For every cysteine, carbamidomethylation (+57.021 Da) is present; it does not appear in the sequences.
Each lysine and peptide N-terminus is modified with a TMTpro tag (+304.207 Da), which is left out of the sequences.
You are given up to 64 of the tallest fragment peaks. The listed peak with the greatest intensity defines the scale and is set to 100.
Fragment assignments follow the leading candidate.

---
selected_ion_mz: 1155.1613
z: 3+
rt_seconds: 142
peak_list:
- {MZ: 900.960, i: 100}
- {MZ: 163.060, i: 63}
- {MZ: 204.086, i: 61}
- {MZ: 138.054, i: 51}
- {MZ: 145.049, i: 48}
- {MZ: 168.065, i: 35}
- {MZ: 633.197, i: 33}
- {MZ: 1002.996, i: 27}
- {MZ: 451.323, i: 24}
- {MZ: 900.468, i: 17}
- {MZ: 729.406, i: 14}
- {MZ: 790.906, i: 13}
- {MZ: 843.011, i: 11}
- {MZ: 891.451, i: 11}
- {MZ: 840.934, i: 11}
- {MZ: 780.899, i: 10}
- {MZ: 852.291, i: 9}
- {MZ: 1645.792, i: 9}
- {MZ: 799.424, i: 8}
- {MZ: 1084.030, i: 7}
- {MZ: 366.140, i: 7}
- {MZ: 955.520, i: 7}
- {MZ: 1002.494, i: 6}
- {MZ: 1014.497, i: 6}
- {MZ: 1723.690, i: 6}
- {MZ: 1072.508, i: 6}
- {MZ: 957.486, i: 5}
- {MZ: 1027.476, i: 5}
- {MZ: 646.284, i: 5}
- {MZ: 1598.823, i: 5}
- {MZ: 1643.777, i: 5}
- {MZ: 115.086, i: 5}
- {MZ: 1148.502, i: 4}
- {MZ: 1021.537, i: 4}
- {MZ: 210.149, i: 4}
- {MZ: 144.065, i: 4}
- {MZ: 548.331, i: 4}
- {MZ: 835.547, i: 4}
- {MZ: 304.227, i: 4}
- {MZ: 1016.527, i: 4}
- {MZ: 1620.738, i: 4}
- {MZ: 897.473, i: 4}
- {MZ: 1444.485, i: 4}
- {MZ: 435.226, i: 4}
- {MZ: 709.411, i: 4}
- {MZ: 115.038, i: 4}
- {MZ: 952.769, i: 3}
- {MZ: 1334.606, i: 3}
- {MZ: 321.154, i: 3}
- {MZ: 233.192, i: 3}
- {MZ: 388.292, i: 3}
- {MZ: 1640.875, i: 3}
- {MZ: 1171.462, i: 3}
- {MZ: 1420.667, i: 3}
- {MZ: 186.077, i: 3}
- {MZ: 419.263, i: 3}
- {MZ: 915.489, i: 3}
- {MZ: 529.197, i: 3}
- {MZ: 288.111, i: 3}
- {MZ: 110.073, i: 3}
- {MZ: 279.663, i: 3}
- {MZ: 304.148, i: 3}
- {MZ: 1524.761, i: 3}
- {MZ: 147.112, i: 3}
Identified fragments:
451.323 → y1 +K
729.406 → y3 +YD
915.489 → y5 +AD
1016.527 → y6 +T
419.263 → b1 +N
548.331 → y2-H2O
897.473 → y5-H2O
1014.497 → b6-H2O
138.054 → HexNAc fragment oxonium
144.065 → HexNAc fragment oxonium
168.065 → HexNAc-2H2O oxonium
186.077 → HexNAc-H2O oxonium
204.086 → HexNAc oxonium
366.140 → HexHexNAc oxonium
799.424 → Y0++
900.960 → Y1++
1002.494 → Y2++
1002.996 → Y2++ iso1
Best candidate: N(+1864.63)YTADYDK at M+1
How sure: fairly confident
Alternatives: none
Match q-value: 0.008 | Residues the ladder does not order: A4-D5, Y6-D7

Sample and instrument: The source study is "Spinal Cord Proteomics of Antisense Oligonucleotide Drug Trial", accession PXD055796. Taxonomy: Homo sapiens. Sample conditions: run type: fraction series; material: spinal cord tissue; extract: high-pH reversed-phase peptide fraction; fraction: 56. The enzyme used for digestion was trypsin. Acquired on Orbitrap Astral with HCD.